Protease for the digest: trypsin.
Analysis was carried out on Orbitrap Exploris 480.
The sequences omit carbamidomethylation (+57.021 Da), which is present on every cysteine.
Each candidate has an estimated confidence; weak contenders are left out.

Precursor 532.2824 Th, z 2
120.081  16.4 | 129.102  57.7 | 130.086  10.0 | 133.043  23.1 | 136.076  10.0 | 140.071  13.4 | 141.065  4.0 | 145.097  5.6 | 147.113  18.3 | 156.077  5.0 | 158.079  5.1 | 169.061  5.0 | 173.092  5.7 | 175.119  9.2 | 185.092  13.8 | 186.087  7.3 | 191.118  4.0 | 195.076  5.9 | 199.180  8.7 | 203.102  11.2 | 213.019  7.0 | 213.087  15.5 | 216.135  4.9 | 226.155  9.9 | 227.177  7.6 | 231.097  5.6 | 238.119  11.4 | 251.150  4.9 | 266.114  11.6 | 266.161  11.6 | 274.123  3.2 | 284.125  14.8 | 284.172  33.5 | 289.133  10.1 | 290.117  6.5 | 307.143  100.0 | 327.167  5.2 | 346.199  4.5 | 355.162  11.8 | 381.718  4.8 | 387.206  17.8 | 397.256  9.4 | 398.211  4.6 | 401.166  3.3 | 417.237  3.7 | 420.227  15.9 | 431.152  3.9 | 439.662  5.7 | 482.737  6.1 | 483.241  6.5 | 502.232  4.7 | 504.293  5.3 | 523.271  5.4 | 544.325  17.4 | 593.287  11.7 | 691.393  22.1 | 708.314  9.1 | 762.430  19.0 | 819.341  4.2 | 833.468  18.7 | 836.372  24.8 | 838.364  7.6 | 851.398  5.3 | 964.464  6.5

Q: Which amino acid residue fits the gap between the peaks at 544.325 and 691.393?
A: gap=147.068; residue=phenylalanine (F); residue mass=147.068

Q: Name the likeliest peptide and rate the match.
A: ETAAFFIHK (confident)

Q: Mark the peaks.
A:
120.081,Imm-F
129.102,y_1-H2O
130.086,y_1-NH3
147.113,y_1
203.102,a_2
213.087,b_2-H2O
231.097,b_2
266.161,y_2-H2O
284.125,b_3-H2O
284.172,y_2
346.199,y_5++
355.162,b_4-H2O
381.718,y_6++
397.256,y_3
417.237,y_7++
502.232,b_5-H2O
544.325,y_4
691.393,y_5
762.430,y_6
833.468,y_7

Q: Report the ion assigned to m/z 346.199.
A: At m/z 346.199 the ion is y_5++, which denotes the last 5 residues (FFIHK), charge 2+.

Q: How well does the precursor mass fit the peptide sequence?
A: Compared with the calculated m/z (532.2822), the error amounts to +0.4 ppm.

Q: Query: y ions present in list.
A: y1, y2, y3, y4, y5, y6 and y7.